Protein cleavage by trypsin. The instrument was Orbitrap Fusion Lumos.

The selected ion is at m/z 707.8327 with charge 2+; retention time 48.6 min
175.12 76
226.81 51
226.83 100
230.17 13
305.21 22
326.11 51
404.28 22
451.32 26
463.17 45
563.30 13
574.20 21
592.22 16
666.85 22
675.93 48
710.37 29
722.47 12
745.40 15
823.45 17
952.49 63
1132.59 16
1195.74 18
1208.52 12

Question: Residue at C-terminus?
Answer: The residue is arginine (R).

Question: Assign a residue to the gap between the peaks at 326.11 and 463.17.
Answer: That is a gap of 137.06, so it matches histidine (H) (residue mass 137.06).

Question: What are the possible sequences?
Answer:
  (+304.21)-EEFLEHC(+47.98)R, 90%

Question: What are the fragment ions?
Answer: y1+ at 175.12; cleaved tag at 305.21; y2+ at 326.11; y3+ at 463.17; b2+ at 563.30; y4-H2O+ at 574.20; y4+ at 592.22; b3+ at 710.37; b4+ at 823.45; b5+ at 952.49

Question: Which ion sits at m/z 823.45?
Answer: m/z 823.45 is b4+: the first 4 residues (EEFL), charge 1+.